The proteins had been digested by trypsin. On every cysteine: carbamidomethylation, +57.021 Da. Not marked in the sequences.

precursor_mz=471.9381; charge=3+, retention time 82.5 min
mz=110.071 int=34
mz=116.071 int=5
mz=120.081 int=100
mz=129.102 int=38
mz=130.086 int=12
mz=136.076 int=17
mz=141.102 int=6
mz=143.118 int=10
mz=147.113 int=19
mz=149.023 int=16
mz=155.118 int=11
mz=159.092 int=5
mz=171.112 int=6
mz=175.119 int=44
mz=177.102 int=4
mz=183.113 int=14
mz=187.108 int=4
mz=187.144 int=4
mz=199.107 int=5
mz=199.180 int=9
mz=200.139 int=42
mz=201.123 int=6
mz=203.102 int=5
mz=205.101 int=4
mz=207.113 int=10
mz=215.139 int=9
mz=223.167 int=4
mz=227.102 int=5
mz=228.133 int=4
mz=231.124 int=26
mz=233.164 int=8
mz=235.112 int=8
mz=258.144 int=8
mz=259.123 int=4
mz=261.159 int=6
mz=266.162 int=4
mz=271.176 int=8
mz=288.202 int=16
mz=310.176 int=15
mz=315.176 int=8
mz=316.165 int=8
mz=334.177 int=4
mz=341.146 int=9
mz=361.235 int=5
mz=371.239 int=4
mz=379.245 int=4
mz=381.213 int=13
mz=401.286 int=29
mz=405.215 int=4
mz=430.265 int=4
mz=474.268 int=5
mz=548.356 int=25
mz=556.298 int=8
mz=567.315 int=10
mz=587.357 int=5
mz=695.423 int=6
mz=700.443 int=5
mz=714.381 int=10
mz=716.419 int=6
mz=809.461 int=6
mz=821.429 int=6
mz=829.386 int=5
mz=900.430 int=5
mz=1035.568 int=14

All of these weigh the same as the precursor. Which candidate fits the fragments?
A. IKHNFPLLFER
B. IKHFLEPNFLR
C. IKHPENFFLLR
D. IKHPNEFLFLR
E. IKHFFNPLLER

Best fit: C
Matched b and y ions stand at 3 for A, 4 for B, 8 for C, 6 for D and 3 for E.

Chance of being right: 99%
Peak annotations: imm F = 120.081 | y1 = 175.119 | imm H = 110.071 | y3 = 401.286 | y4 = 548.356 | y2 = 288.202 | y8 = 1035.568 | internal PEN = 341.146 | y2-17 = 271.176 | y5 = 695.423 | y6 = 809.461 | b3-18 = 361.235 | b3 = 379.245